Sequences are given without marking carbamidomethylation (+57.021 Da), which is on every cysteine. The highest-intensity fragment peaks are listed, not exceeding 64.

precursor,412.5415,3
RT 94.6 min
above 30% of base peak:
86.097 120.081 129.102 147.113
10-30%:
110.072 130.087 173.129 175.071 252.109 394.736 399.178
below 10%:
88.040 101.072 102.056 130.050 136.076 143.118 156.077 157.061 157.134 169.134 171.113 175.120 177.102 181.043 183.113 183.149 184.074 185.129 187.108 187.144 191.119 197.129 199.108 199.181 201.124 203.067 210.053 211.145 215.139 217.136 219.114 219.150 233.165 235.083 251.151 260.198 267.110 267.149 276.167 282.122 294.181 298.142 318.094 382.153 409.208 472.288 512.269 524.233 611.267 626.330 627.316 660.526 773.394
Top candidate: NHFLLSDDFK (99%)
Modifications: none | Formula: C57H82N14O17 | Share of listed intensity explained: 65% | Backbone bonds with an ion: 7 of 9 | Source protein: Conserved Edge Expressed protein (cee-1, Q19824) | Taxon: Caenorhabditis elegans | Stretches of unproven order: N1-H2
Peak annotations:
- y1, 147.113
- y2, 294.181
- y3, 409.208
- y4, 524.233
- y5, 611.267
- b2, 252.109
- b3, 399.178
- y1-H2O, 129.102
- y1-NH3, 130.087
- b2-NH3, 235.083
- b3-NH3, 382.153
- internal LS-CO, 173.129
- internal SD-CO, 175.071
- internal LS-H2O, 183.113
- internal LS, 201.124
- internal SD, 203.067
- internal SDD, 318.094
- imm(L/I), 86.097
- imm(D), 88.040
- imm(H), 110.072
- imm(F), 120.081

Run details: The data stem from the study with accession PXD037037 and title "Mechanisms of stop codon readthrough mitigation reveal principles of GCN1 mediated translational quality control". Organisms in this study: Caenorhabditis elegans and Homo sapiens. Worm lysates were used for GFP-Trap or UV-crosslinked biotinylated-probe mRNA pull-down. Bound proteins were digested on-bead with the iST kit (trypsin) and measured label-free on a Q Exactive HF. The proteins were cleaved with trypsin. Peptides were fragmented with HCD and the spectra were recorded on Q Exactive HF.